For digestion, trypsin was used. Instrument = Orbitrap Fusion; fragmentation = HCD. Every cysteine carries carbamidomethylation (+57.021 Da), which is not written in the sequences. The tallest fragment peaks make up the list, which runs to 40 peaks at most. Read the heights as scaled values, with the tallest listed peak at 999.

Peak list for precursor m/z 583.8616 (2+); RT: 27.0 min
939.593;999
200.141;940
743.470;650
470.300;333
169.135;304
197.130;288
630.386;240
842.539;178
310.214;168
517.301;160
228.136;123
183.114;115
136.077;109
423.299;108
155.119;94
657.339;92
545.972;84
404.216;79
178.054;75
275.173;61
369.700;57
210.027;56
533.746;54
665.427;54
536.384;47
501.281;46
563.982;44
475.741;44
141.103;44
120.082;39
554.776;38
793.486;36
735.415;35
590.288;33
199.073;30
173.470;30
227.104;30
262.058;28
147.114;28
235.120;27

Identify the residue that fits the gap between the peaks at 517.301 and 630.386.
Between the peaks lies a gap of 113.085, matching leucine or isoleucine (L/I), for which the residue mass is 113.084.

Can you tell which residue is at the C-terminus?
K (lysine).

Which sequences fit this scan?
NIPVIILEGAK 99%

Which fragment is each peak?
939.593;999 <y9>
200.141;940 <a2>
743.470;650 <y7>
470.300;333 <y9^2>
169.135;304 <int PV-CO>
197.130;288 <int PV>
630.386;240 <y6>
842.539;178 <y8>
310.214;168 <int IPV>
517.301;160 <y5>
228.136;123 <b2>
183.114;115 <?>
136.077;109 <?>
423.299;108 <int IPVI>
155.119;94 <?>
657.339;92 <?>
545.972;84 <?>
404.216;79 <y4>
178.054;75 <?>
275.173;61 <y3>
369.700;57 <?>
210.027;56 <?>
533.746;54 <?>
665.427;54 <int PVIILE>
536.384;47 <int PVIIL>
501.281;46 <?>
563.982;44 <?>
475.741;44 <?>
141.103;44 <?>
120.082;39 <?>
554.776;38 <?>
793.486;36 <?>
735.415;35 <?>
590.288;33 <?>
199.073;30 <?>
173.470;30 <?>
227.104;30 <?>
262.058;28 <?>
147.114;28 <y1>
235.120;27 <?>

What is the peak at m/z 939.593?
m/z 939.593 is identified as y9, representing the last 9 residues (PVIILEGAK), charge 1+.

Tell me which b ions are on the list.
b2.

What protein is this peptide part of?
Strongly similar to proton-translocating NADH dehydrogenase I, 51 kDa subunit (NuoF) (nuoF_2, A0A2C9CDQ2, Kuenenia stuttgartiensis), residues 346 to 356; number of other genes with the same peptide: 1.

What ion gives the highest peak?
m/z 939.593 is identified as y9, representing the last 9 residues (PVIILEGAK), charge 1+.